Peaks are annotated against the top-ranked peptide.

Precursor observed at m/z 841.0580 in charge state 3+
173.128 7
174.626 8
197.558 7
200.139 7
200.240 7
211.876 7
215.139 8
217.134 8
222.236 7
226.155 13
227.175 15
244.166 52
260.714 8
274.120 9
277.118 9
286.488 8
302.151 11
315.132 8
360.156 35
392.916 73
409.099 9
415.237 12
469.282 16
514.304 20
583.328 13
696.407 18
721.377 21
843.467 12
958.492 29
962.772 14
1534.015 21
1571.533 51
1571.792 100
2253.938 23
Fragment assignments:
y(2) +PK: 244.17
b(2) +[Carbamidomethyl]-FP: 302.15
b(3) +I: 415.24
b(4) +V: 514.30
b(7) +SIE: 843.47
b(8) +D: 958.49
y(2)-H2O: 226.16
b(5)-H2O: 583.33
b(6)-H2O: 696.41
int. DPF: 360.16
Matches:
- [Carbamidomethyl]-FPIVSIEDPFDQDDWETWPK	35%

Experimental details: The sample was taken from Schistosoma mansoni. Experimental condition: material: esophageal fragment; time: adult, 45 days after mouse infection. enzyme=trypsin.